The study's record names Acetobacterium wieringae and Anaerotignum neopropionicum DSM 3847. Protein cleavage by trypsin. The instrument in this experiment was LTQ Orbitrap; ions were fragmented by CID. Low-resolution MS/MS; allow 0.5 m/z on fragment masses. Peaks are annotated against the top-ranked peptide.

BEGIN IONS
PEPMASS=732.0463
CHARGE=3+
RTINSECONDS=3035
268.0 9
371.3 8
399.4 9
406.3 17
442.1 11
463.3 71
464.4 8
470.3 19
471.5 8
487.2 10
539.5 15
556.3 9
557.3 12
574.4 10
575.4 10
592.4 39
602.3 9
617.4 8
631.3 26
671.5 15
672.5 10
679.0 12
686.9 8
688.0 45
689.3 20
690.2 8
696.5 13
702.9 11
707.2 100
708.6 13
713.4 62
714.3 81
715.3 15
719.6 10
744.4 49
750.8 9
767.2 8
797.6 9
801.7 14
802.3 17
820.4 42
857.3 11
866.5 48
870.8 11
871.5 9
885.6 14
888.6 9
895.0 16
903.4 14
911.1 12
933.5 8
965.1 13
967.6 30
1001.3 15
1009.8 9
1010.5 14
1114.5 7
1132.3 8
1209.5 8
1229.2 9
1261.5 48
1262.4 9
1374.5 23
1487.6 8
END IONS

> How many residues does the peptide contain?
The peptide has 19 residues.

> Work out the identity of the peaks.
ion	m/z
y(3) +C[+57.0215]AR	406.3
y(4) +G	463.3
y(5) +E	592.4
y(6) +D	707.2
y(7) +L	820.4
y(8) +L	933.5
y(12)(2+)	702.9
y(16)(2+)	911.1
y(17)(2+) +I	967.6
b(4)	487.2
b(5) +D	602.3
b(8) +TSL	903.4
b(11) +TQE	1261.5
b(11)(2+)	631.3
b(12)(2+) +L	688.0
b(13) +L	1487.6
b(13)(2+)	744.4
b(15)(2+) +DE	866.5
b(16)(2+) +G	895.0
b(18)(2+) +C[+57.0215]A	1010.5
y(6)-H2O	689.3
b(10)-H2O	1114.5
b(12)-H2O(2+)	679.0
a(5) or y(5)-H2O	574.4
b(14)(2+) or y(7)-H2O	802.3
y(4)+i	464.4
y(6)-H2O+i	690.2
b(11)+i	1262.4

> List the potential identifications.
1) FIILDTSLTQELLDEGC[+57.0215]AR 0.90

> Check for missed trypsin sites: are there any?
Missed sites: 0.